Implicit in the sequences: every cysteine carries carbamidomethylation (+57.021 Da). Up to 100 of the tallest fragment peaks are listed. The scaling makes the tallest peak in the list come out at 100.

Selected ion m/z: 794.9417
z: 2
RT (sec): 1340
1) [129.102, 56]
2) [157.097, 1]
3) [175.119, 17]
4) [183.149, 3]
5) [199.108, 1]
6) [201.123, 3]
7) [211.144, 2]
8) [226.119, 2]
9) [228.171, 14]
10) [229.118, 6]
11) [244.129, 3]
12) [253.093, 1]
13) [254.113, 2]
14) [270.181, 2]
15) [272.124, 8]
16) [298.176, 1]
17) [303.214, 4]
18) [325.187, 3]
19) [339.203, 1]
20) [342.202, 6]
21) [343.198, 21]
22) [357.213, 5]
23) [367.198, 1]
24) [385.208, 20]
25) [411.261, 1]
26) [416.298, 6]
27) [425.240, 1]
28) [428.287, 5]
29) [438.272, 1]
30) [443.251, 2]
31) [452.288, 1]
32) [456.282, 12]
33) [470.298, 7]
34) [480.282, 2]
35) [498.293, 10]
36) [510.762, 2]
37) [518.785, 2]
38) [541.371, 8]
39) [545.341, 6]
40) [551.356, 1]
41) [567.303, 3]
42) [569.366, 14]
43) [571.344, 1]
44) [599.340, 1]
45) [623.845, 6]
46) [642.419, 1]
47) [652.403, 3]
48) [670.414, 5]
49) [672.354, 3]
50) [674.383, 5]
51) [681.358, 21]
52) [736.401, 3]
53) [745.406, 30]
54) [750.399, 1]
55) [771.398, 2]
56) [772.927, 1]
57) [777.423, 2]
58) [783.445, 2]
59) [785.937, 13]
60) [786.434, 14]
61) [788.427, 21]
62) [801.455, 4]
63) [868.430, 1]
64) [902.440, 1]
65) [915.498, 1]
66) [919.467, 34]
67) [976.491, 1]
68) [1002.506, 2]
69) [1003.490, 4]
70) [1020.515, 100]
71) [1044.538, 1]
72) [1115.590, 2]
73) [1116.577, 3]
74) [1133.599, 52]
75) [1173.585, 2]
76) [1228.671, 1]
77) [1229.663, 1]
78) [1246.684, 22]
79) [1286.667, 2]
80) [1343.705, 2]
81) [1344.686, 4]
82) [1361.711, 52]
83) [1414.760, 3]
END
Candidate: VKDLLTMNEELKR
Match confidence: secure
Modifications: none | Chemical formula: C68H121N19O22S | Theoretical neutral mass: 1587.8654 Da | Precursor mass error: +2.2 ppm | Explained intensity: 82% | Bonds covered: 12 of 12 | Source protein: Transcription initiation factor TFIID subunit 13 (TAF13, Q15543) | Precursor neutral mass: 1587.869 Da | Order not shown by the fragments: none
Fragment ions: 1020.515 -> y8, 1361.711 -> y11, 1133.599 -> y9, 919.467 -> y7, 745.406 -> y12 2+, 1246.684 -> y10, 788.427 -> y6, 343.198 -> b3, 681.358 -> y11 2+, 175.119 -> y1, 228.171 -> b2, 786.434 -> p-NH3 2+, 569.366 -> b5, 785.937 -> p-H2O 2+, 456.282 -> b4, 541.371 -> a5, 470.298 -> int KDLL, 623.845 -> y10 2+, 342.202 -> int DLL, 545.341 -> y4, 229.118 -> int DL, 416.298 -> y3, 674.383 -> y5, 428.287 -> a4, 357.213 -> int KDL, 670.414 -> b6, 1344.686 -> y11-NH3, 1003.490 -> y8-NH3, 303.214 -> y2, 801.455 -> b7, 736.401 -> y12-H2O 2+, 325.187 -> b3-H2O, 652.403 -> b6-H2O, 244.129 -> int KD, 1116.577 -> y9-NH3, 672.354 -> y11-H2O 2+, 201.123 -> int DL-CO, 567.303 -> y9 2+, 1414.760 -> b12, 443.251 -> int DLLT, 1343.705 -> y11-H2O, 1002.506 -> y8-H2O, 1115.590 -> y9-H2O, 1286.667 -> b11, 783.445 -> b7-H2O, 1173.585 -> b10, 211.144 -> b2-NH3, 510.762 -> y8 2+, 771.398 -> y6-NH3, 902.440 -> y7-NH3, 642.419 -> a6, 438.272 -> b4-H2O, 1044.538 -> b9, 551.356 -> b5-H2O, 915.498 -> b8, 1229.663 -> y10-NH3, 1228.671 -> y10-H2O

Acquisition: In terms of species, the sample is from Homo sapiens. The sample: strain: HEK293T; material: cells; treatment: control immunoprecipitation. Proteins were cut into peptides with trypsin. Precursor fragmentation: HCD.